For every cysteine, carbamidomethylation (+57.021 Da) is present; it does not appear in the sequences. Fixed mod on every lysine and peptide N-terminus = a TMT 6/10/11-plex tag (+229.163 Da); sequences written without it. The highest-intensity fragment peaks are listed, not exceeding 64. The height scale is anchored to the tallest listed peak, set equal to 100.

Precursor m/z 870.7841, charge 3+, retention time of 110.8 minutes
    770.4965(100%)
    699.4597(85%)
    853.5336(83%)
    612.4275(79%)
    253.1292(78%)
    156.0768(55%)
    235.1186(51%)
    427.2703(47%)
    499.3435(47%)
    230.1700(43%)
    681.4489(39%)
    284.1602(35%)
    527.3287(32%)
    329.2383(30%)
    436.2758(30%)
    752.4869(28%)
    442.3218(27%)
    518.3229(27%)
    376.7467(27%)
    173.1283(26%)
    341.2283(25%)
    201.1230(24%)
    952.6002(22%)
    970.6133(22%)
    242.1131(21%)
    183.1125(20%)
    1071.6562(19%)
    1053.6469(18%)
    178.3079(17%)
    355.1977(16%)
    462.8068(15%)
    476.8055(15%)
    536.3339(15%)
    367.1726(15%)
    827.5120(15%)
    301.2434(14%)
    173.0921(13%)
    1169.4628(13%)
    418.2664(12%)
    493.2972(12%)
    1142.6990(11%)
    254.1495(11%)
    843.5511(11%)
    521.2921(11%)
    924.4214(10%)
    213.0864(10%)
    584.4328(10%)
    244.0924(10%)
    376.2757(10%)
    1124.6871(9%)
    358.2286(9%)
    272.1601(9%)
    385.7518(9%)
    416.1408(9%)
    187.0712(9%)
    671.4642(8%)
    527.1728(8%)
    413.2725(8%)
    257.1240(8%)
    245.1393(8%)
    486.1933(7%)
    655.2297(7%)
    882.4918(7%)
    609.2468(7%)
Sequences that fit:
#1 VLGLSATVTAVTVGENDQQMNPH (prob. 0.99)
Error: -0.7 ppm
Explained intensity: 69%
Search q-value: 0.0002
Protein's organism: Mus musculus
Neutral mass: 2609.330 Da
Specificity: one end was not made by the enzyme
Stretches of unproven order: T7-V8, V11-V13, G14-M20
Annotation: y1 (156.0768); internal AT (173.0921); internal LS-CO (173.1283); internal LS-H2O (183.1125); internal GE (187.0712); internal LS (201.1230); whole tag (230.1700); y2-H2O (235.1186); internal EN (244.0924); y2 (253.1292); internal LSA-H2O (254.1495); internal QQ (257.1240); internal LSA (272.1601); a1 (301.2434); b1 (329.2383); y3 (367.1726); internal GEND (416.1408); b2 (442.3218); internal NDQQ (486.1933); b3 (499.3435); a4 (584.4328); y5-NH3 (609.2468); b4 (612.4275); a5 (671.4642); b5-H2O (681.4489); b5 (699.4597); b6-H2O (752.4869); b6 (770.4965); b7-H2O (853.5336); b8-H2O (952.6002); b8 (970.6133); b9-H2O (1053.6469); b9 (1071.6562); b10-H2O (1124.6871); b10 (1142.6990); y10 (1169.4628)

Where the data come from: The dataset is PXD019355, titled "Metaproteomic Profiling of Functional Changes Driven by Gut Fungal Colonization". The sample derives from Mus musculus. Experimental condition: material: jejunal tissue. The enzyme used for digestion was trypsin. Acquisition: HCD on Orbitrap Fusion Lumos.